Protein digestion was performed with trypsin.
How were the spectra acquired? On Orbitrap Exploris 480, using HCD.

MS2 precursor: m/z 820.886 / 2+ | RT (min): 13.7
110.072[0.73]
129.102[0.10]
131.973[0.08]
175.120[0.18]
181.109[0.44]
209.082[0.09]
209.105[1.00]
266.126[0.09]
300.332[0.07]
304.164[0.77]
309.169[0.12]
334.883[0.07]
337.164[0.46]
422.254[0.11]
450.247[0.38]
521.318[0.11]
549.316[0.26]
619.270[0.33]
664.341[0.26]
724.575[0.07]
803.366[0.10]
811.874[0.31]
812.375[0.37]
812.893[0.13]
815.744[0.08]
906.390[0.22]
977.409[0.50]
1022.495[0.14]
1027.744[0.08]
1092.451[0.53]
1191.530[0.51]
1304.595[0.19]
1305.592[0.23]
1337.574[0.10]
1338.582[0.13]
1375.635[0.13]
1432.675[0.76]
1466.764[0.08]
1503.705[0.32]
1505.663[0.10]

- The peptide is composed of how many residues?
  It has 16 residues.

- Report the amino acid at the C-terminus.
  Arginine, symbol R.

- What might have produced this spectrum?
  HAGALVDATADEADER (firm)

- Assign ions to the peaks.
  175.120 -> y_1; 304.164 -> y_2; 619.270 -> y_5; 906.390 -> y_8; 977.409 -> y_9; 1092.451 -> y_10; 1191.530 -> y_11; 1304.595 -> y_12; 1375.635 -> y_13; 1432.675 -> y_14; 1503.705 -> y_15; 209.105 -> b_2; 266.126 -> b_3; 337.164 -> b_4; 450.247 -> b_5; 549.316 -> b_6; 664.341 -> b_7; 1022.495 -> b_11; 181.109 -> a_2; 309.169 -> a_4; 422.254 -> a_5; 521.318 -> a_6; 811.874 -> precursor-H2O²⁺; 812.375 -> precursor-NH3²⁺; 110.072 -> imm(H); 1305.592 -> y_12 M+1

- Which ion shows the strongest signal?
  The identity of the m/z 209.105 peak is b_2: the first 2 residues (HA), charge 1+.

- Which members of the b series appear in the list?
  b2, b3, b4, b5, b6, b7 and b11.